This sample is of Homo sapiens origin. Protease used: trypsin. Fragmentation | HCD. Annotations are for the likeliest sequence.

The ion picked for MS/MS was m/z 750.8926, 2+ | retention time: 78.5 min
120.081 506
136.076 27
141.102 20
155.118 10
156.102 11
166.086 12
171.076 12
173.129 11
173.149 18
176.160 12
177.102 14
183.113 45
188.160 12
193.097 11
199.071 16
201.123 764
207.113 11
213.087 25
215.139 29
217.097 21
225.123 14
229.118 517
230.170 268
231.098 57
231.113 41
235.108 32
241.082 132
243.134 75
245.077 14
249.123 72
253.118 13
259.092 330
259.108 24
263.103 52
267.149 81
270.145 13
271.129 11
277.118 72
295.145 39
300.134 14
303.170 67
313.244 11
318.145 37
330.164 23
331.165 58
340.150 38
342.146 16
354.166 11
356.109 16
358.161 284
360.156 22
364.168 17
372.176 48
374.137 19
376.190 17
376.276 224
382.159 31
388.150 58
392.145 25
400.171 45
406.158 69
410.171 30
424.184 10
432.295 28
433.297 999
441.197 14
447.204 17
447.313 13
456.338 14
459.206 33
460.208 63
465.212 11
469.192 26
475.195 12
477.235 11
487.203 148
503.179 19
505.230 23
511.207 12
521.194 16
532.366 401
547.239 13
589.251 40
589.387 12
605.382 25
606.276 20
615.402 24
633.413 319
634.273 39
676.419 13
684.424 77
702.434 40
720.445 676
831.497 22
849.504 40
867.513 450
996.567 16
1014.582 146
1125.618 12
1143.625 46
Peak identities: 376.276 y1, 433.297 y2, 532.366 y3, 633.413 y4, 720.445 y5, 867.513 y6, 1014.582 y7, 1143.625 y8, 229.118 b2, 358.161 b3, 487.203 b4, 634.273 b5, 615.402 y4-H2O, 702.434 y5-H2O, 849.504 y6-H2O, 996.567 y7-H2O, 1125.618 y8-H2O, 340.150 b3-H2O, 469.192 b4-H2O, 201.123 a2, 330.164 a3, 459.206 a4, 606.276 a5, 207.113 internal-FS-CO, 215.139 internal-LE-CO, 217.097 internal-FS-H2O, 225.123 internal-LE-H2O, 231.098 internal-EE-CO, 235.108 internal-FS, 241.082 internal-EE-H2O, 243.134 internal-LE, 249.123 internal-EF-CO, 259.092 internal-EE, 259.108 internal-EF-H2O, 267.149 internal-FF-CO, 277.118 internal-EF, 295.145 internal-FF, 354.166 internal-LEE-H2O, 372.176 internal-LEE, 388.150 internal-EEF-H2O, 406.158 internal-EEF, 424.184 internal-EFF, 120.081 imm. F, 230.170 whole tag
Possible peptides:
#1 DLEEFFSTVGK[+229.1629] 99%
Formula: C66[13C]4H106N13[15N]O22
Monoisotopic mass: 1499.7711 Da
Error: -0.3 ppm
Explained intensity: 85%
Bonds covered: 9 of 10
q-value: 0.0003
Source protein: RNA-binding protein 39 (RBM39, Q14498)
Location: 168-178
Measured neutral mass: 1499.771 Da
Residues the ladder does not order: D1-L2